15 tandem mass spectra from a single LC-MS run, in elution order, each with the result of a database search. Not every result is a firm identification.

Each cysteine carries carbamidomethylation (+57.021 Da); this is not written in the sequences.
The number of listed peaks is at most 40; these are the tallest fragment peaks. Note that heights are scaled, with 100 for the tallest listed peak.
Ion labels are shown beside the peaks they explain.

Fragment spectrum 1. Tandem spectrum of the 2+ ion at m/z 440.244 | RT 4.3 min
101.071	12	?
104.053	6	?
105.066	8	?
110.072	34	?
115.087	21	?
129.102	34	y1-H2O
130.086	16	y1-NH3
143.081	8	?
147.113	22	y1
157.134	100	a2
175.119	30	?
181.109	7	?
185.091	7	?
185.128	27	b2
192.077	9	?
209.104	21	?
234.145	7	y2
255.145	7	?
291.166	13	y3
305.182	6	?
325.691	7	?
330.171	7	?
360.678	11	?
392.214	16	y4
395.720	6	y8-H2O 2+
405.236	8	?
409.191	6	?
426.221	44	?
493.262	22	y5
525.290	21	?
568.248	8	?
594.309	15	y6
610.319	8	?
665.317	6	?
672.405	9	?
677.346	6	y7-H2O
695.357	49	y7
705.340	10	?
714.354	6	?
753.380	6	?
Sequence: ALTTTTGSK
Probability correct: 0.99

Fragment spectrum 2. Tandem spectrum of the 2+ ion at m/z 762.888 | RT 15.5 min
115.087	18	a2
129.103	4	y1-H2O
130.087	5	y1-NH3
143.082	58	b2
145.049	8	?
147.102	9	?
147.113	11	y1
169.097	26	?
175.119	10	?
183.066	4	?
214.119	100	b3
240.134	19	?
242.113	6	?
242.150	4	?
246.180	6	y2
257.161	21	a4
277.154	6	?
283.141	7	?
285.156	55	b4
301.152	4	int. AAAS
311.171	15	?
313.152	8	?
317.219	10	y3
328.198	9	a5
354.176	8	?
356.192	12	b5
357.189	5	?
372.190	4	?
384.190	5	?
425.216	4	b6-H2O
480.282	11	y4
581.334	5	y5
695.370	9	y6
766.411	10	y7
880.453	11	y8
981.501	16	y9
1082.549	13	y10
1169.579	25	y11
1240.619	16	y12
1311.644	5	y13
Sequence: AAAAASTTNANTYAVK
Probability correct: 0.99

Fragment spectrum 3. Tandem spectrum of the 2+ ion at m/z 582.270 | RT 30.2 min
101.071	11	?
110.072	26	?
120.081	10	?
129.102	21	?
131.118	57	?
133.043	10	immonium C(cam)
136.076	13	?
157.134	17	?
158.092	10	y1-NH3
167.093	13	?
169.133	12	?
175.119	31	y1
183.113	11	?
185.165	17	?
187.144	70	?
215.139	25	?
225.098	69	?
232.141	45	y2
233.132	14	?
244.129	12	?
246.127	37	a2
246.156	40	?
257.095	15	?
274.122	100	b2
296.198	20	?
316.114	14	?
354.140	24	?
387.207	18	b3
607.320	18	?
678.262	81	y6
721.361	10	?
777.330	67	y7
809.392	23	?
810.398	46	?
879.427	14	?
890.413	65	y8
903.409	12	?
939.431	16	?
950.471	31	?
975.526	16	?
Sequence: LCLVGCNN[Deamidated]GR
Probability correct: 0.98

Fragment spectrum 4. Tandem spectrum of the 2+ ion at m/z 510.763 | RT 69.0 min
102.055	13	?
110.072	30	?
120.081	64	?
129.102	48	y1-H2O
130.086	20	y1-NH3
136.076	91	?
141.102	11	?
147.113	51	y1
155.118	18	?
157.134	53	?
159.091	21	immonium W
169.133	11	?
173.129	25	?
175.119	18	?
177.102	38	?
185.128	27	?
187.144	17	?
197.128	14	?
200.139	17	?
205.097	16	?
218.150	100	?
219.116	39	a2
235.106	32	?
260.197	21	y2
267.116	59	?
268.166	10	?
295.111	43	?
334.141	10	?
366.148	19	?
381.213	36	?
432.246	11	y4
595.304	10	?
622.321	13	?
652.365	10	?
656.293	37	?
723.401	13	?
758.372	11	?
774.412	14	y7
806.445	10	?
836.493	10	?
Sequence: M[Oxidation]VGWVGDLK
Probability correct: 0.80
Other possibilities: none of these, 0.20

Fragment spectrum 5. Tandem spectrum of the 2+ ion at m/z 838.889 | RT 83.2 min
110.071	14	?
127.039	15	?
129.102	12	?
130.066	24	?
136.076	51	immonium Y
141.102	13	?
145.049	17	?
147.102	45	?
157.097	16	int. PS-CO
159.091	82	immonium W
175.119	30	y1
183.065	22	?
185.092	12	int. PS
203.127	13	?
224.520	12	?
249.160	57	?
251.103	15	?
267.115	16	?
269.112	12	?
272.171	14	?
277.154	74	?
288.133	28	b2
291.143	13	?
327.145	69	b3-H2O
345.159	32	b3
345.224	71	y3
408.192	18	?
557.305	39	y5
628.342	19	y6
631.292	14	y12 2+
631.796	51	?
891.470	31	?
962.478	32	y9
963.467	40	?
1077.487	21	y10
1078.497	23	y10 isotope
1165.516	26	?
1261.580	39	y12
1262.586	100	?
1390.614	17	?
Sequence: WTGAPSN[Deamidated]GNYAPDLGR
Probability correct: 0.80
Other possibilities: WTGAPSNGN[Deamidated]YAPDLGR, 0.15

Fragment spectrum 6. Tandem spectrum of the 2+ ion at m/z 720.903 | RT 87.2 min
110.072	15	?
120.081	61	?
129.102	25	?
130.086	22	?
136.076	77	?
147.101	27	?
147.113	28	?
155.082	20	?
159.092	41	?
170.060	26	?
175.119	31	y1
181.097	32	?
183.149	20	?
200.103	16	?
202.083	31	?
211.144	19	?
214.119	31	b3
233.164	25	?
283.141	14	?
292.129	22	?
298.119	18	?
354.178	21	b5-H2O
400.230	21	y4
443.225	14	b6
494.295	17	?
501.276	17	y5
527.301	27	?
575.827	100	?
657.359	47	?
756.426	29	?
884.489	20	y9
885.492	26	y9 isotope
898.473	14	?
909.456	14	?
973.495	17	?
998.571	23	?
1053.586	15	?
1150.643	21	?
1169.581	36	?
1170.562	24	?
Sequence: AAAASAIQALATPGAR isolated at M+1
Probability correct: 0.80
Other possibilities: AAAASAIQ[Deamidated]ALATPGAR, 0.05; none of these, 0.15

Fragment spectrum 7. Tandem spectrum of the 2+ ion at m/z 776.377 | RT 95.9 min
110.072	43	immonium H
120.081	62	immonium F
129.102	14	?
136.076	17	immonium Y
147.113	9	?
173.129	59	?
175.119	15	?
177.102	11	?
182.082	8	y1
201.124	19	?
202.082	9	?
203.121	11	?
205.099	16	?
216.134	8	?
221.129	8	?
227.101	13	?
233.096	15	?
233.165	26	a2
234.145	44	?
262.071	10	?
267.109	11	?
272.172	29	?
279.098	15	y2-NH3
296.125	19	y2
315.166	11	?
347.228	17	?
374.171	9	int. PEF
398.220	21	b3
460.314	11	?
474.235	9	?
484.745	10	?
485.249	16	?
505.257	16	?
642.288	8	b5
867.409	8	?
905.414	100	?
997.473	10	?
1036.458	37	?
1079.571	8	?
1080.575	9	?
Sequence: FLHEDKPEFINY
Probability correct: 0.55
Other possibilities: none of these, 0.45

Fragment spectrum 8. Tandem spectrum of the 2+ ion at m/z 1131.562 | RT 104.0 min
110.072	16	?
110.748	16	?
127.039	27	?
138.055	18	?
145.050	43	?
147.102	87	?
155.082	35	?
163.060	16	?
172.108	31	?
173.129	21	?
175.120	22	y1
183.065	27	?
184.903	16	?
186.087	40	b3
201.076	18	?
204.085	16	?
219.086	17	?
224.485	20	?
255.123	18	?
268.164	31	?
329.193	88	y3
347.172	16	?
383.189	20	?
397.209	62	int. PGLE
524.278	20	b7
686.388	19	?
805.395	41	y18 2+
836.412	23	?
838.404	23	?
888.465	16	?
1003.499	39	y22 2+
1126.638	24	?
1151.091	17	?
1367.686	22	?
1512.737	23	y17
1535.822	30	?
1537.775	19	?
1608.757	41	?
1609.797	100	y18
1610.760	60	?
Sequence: GGAAPGLEPGSPAGSGQ[Deamidated]WGAAGVPGR
Probability correct: 0.25
Other possibilities: GGAAPGLEPGSPAGSGQWGAAGVPGR isolated at M+1, 0.15; none of these, 0.60

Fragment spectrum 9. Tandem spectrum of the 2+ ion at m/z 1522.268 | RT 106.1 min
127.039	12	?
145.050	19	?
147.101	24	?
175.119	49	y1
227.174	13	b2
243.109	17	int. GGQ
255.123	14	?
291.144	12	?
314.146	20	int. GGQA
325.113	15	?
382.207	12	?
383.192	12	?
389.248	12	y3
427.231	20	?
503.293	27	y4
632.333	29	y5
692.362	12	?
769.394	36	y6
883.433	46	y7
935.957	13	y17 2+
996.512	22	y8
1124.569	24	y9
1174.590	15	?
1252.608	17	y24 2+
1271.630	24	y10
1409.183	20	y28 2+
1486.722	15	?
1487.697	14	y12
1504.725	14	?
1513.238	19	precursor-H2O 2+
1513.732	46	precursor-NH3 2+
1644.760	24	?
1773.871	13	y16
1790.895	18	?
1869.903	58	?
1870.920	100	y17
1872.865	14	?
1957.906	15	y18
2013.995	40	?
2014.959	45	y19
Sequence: LIGGQASTTSLGSPGAGTSQ[Deamidated]FQINHENTLR
Probability correct: 0.60
Other possibilities: LIGGQASTTSLGSPGAGTSQFQINHENTLR isolated at M+1, 0.10; LIGGQ[Deamidated]ASTTSLGSPGAGTSQFQINHENTLR, 0.05; none of these, 0.25

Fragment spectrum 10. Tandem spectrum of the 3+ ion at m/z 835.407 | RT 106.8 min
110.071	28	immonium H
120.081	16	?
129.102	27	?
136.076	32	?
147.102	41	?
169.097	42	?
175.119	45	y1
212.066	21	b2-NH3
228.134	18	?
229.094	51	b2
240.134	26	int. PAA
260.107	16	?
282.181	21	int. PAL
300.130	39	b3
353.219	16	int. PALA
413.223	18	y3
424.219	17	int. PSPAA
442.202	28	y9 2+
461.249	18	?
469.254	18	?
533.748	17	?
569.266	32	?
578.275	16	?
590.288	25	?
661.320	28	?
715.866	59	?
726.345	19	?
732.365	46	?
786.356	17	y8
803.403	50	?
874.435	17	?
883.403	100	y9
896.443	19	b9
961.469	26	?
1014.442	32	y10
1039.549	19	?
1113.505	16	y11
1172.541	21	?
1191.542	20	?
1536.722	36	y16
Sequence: NNASLDPALAPSPAAVMPSGGGDTHR isolated at M+1
Probability correct: 0.90

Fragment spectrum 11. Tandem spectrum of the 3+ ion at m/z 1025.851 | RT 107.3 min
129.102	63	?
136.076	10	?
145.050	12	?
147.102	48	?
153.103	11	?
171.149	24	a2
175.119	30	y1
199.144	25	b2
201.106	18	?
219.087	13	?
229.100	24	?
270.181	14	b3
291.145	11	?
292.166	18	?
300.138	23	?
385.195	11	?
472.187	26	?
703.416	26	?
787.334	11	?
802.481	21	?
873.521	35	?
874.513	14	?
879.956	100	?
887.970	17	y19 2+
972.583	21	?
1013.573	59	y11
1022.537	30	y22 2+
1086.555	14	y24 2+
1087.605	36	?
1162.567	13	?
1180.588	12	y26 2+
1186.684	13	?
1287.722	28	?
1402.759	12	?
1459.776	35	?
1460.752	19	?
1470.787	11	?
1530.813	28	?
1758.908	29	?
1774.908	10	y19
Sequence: VVASTAADGMGAPATPAHAQAADPLASVGGSAVR isolated at M+1
Probability correct: 0.60
Other possibilities: none of these, 0.40

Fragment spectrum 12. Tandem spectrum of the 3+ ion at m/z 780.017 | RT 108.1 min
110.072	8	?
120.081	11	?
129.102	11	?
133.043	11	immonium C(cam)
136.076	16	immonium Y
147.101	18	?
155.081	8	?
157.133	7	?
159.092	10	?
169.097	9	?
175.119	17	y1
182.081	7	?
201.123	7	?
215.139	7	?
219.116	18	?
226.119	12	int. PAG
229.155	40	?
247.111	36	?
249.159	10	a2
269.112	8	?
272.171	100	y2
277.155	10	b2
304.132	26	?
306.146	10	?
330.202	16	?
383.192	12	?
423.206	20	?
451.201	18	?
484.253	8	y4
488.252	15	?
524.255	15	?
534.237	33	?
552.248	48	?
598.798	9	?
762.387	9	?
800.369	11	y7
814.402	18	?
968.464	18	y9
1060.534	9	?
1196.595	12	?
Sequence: YLVSCTLDAADCPAGMQPDPR isolated at M+1
Probability correct: 0.90

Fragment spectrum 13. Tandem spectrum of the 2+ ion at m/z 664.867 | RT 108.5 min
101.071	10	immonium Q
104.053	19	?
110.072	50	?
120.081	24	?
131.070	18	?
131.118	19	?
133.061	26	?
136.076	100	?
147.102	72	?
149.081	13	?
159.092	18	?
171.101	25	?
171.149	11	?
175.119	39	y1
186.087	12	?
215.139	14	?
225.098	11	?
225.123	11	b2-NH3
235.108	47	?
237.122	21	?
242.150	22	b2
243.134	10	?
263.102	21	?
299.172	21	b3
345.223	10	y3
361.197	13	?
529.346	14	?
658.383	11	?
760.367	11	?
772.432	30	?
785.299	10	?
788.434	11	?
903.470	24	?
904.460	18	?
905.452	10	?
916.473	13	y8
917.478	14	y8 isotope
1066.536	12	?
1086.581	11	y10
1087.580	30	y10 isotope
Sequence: LQGIEVVEDAVR isolated at M+1
Probability correct: 0.75
Other possibilities: none of these, 0.25

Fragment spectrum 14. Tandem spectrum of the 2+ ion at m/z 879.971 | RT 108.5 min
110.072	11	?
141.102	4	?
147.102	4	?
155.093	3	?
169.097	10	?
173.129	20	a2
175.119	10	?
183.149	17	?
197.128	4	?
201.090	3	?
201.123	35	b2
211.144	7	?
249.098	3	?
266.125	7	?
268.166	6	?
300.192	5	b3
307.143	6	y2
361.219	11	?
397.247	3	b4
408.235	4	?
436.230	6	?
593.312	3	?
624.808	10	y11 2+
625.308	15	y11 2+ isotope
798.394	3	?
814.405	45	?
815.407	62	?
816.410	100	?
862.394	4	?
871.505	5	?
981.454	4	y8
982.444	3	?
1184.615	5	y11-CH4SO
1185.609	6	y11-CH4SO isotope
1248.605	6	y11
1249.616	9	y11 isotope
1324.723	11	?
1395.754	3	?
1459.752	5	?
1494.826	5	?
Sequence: TVVPLPAVNQAM[Oxidation]TICK isolated at M+1
Probability correct: 0.75
Other possibilities: none of these, 0.25

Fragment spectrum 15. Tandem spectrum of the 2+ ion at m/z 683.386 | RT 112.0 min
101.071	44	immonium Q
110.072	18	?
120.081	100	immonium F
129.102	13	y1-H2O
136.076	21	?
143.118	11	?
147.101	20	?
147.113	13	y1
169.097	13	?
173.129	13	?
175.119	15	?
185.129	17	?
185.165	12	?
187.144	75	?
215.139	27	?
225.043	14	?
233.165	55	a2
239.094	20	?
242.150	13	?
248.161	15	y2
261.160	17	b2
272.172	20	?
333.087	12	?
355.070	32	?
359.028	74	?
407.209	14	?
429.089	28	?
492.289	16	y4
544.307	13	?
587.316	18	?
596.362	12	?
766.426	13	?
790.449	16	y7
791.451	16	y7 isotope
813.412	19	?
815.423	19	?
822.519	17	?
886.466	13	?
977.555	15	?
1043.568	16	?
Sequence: FLQSVAQVMLTK isolated at M+1
Probability correct: 0.75
Other possibilities: none of these, 0.25

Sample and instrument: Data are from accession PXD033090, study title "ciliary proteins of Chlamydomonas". The sample under study is from Chlamydomonas reinhardtii. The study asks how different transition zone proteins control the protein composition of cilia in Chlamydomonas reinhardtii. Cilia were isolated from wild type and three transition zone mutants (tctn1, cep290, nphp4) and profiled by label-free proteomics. Experimental condition: strain: 21gr (CC-1690, mt+); genotype: wild type; material: cilia. The sample was digested using trypsin. Instrument: Q Exactive HF (fragmentation by HCD).